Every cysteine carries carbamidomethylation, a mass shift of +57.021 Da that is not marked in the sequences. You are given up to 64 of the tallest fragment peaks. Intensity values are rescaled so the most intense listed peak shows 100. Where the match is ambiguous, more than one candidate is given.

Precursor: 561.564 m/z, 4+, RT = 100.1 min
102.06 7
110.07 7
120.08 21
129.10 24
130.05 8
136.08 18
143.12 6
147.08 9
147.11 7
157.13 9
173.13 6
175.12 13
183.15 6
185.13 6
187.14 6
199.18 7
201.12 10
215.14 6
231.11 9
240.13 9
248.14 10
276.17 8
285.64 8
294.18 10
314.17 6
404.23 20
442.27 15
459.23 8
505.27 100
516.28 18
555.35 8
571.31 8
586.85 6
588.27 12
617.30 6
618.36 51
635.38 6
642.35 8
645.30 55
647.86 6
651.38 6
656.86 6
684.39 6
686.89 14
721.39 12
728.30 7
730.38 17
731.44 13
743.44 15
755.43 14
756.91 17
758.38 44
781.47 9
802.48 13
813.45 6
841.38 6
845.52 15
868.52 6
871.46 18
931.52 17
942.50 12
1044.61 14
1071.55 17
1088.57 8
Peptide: RSGGTEGLLAEKLEALITQTR, probability 99%
PTMs: none | Molecular formula: C95H167N29O33 | Matched intensity: 67% | Bond coverage: 16 of 20 | From protein: Signal recognition particle subunit SRP68 (SRP68, Q9UHB9) | Residues: 266-286 | Protein's organism: Homo sapiens | Order taken from the database: R1-T5
Assignments: {"y4": 505.27, "b7": 645.30, "y5": 618.36, "b8": 758.38, "y3": 404.23, "b9": 871.46, "b11": 1071.55, "y8": 931.52, "b15++": 756.91, "a8": 730.38, "int(LAEK)": 442.27, "y13++": 743.44, "y9": 1044.61, "y12++": 686.89, "y1": 175.12, "y6": 731.44, "y7": 802.48, "b10": 942.50, "b14++": 721.39, "b6": 588.27, "int(LA-CO)": 157.13, "y2": 276.17, "b6-H2O++": 285.64, "b5": 459.23, "Imm-E": 102.06, "b16++": 813.45, "int(LA)": 185.13, "int(IT-CO)": 187.14, "y11++": 651.38, "int(IT)": 215.14, "b13++": 656.86, "int(LAE)": 314.17, "y10++": 586.85, "a7": 617.30, "b13-H2O++": 647.86}

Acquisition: Sample origin: Homo sapiens. Sample details: material: bladder tissue; method: LC-MS/MS, Q Exactive HF. MS2 fragmentation method: HCD.